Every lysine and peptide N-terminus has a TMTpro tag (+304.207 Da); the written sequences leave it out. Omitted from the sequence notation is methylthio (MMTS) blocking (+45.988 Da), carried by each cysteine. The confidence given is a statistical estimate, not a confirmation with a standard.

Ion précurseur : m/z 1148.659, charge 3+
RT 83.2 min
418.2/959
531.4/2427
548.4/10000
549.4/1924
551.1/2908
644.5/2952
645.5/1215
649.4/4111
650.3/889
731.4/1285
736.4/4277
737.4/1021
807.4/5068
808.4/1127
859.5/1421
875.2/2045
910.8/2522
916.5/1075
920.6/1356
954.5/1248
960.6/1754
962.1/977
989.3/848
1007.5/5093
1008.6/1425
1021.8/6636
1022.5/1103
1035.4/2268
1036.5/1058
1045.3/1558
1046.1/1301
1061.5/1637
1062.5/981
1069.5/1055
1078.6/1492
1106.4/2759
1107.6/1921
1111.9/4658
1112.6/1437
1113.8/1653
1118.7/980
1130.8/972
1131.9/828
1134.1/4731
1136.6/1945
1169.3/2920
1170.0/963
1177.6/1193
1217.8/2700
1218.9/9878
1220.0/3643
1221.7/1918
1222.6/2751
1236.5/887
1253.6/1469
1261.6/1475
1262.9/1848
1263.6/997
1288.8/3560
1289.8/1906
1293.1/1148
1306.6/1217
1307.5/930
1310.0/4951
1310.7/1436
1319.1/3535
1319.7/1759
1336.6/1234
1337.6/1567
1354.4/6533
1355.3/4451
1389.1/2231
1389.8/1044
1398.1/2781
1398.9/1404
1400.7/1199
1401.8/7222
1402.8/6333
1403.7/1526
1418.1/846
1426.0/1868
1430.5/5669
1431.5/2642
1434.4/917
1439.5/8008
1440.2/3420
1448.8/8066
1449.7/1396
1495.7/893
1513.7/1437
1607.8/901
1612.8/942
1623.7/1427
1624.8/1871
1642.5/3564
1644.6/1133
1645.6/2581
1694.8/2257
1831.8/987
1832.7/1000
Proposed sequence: no peptide assigned
Measured neutral mass: 3442.955 Da

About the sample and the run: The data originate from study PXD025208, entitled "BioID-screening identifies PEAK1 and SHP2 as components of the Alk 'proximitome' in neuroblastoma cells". Organism(s): Homo sapiens. Sample conditions: strain: neuroblastoma cell line expressing inducible ALK-BirA*; material: cells; extract: streptavidin pull-down of biotinylated proteins. Protease used: trypsin. Precursors were fragmented using CID; instrument: Orbitrap Fusion Lumos. Low-resolution MS/MS; allow 0.5 m/z on fragment masses.